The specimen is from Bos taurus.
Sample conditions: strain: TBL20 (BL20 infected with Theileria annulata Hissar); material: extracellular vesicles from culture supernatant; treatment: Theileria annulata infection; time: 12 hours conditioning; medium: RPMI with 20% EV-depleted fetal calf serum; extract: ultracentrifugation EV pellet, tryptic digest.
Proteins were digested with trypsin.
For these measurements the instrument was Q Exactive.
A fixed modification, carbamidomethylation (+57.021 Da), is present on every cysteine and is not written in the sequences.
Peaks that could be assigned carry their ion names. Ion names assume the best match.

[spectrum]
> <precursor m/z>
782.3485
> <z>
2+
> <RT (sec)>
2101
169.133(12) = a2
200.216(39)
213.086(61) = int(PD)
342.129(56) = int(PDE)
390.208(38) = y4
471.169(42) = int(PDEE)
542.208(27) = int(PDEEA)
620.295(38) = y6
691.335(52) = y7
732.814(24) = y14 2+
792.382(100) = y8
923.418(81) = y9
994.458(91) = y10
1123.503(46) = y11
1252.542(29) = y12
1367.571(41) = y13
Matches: {"VPDEEAMTATEGASR": "99%"}
Modified residues: none; Error: -3.7 ppm; Share of listed intensity explained: 95%; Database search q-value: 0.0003; From protein: SPN protein (SPN, F6RKW3); Residues: 391-405; Organism: Bos taurus; Measured neutral mass: 1562.682 Da; Residues whose order the peaks leave open: T10-E11, G12-R15